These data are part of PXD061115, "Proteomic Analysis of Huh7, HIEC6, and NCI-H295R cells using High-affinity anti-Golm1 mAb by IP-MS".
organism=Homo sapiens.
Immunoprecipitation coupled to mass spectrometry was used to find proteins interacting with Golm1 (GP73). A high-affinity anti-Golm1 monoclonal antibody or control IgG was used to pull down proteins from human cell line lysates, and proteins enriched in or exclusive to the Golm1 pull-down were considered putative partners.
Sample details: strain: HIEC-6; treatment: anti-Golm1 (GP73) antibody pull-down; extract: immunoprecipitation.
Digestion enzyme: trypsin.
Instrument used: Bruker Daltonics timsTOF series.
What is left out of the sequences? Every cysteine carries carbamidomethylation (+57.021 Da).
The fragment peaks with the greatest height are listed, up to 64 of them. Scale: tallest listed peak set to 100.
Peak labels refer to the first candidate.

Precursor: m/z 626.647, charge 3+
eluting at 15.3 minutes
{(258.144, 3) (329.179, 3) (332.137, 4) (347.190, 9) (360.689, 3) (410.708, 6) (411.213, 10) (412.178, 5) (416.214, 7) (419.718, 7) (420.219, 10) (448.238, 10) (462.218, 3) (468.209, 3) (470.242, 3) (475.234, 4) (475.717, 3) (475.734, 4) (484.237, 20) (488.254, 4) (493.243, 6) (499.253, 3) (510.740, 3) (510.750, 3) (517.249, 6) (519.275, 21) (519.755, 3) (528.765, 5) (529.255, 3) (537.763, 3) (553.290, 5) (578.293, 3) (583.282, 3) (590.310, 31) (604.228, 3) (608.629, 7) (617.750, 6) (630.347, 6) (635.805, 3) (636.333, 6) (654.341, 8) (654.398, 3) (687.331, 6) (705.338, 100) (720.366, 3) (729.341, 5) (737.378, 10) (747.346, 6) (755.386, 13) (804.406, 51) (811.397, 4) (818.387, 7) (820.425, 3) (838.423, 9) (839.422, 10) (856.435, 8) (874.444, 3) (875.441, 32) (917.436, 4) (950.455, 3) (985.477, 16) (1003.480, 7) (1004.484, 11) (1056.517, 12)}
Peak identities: 258.144 is y2-H2O+, 329.179 is y3-H2O+, 347.190 is y3+, 416.214 is int(KGET), 448.238 is y4+, 493.243 is b9-H2O++, 519.275 is y5+, 528.765 is b10-H2O++, 529.255 is b10-NH3++, 537.763 is b10++, 553.290 is b5-H2O+, 578.293 is b11-H2O++, 590.310 is y6+, 635.805 is b12-H2O++, 654.341 is b6-H2O+, 687.331 is y7-H2O+, 705.338 is y7+, 747.346 is y15++, 755.386 is b7-H2O+, 804.406 is y8+, 811.397 is y16++, 856.435 is b8-H2O+, 874.444 is b8+, 875.441 is y9+, 985.477 is b9-H2O+, 1003.480 is b9+, 1004.484 is y10+, 1056.517 is b10-H2O+
Best match: [+42.0106]-TLKGETTTEAVDAATAEK [likely]; alternatively TLK[+42.0106]GETTTEAVDAATAEK [unlikely]
The peaks do not settle the modification site.
Observed mass: 1876.919 Da